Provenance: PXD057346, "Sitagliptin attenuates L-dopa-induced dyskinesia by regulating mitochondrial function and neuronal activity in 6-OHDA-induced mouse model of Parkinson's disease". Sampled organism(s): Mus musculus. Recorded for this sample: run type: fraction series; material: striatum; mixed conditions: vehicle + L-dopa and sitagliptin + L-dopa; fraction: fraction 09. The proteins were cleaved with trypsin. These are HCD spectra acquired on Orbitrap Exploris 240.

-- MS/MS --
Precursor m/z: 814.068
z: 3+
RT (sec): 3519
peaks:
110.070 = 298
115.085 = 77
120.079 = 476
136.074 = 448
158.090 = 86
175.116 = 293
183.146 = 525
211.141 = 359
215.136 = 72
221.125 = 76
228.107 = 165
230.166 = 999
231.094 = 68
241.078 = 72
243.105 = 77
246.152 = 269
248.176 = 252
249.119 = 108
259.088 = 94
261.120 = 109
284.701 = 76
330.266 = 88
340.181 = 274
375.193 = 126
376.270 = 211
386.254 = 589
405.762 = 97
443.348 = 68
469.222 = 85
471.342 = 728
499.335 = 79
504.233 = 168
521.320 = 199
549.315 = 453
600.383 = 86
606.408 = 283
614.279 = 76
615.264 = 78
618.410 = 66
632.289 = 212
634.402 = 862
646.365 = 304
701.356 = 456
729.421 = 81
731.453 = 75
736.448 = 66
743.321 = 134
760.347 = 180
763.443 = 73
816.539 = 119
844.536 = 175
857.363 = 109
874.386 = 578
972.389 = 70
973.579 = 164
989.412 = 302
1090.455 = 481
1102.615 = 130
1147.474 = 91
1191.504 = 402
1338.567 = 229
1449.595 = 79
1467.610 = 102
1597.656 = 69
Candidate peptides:
1. LK[+229.1629]YPLEEFTTDNQQEEAR | 99%
Monoisotopic mass: 2439.2121 Da; Explained intensity: 74%; Protein: 4-aminobutyrate aminotransferase, mitochondrial (Abat, P61922); Residues: 251-268; Order not shown by the fragments: L1-K2
Peaks accounted for: y1 (175.116) | y2 (246.152) | y3 (375.193) | y4 (504.233) | y5 (632.289) | y6 (760.347) | y7 (874.386) | y8 (989.412) | y9 (1090.455) | y10 (1191.504) | y11 (1338.567) | y12 (1467.610) | b2 (471.342) | b3 (634.402) | b4 (731.453) | b5 (844.536) | b6 (973.579) | b7 (1102.615) | y1-NH3 (158.090) | y5-H2O (614.279) | y5-NH3 (615.264) | y6-NH3 (743.321) | y7-NH3 (857.363) | y8-NH3 (972.389) | y12-H2O (1449.595) | a2 (443.348) | a3 (606.408) | a5 (816.539) | int. PL-CO (183.146) | int. PL (211.141) | int. FT-CO (221.125) | int. EE-CO (231.094) | int. EE-H2O (241.078) | int. NQ (243.105) | int. FT (249.119) | int. EE (259.088) | int. YP (261.120) | int. PLE (340.181) | int. PLEE (469.222) | int. K[+229.1629]Y (521.320) | Imm-F (120.079) | Imm-Y (136.074) | cleaved tag (230.166)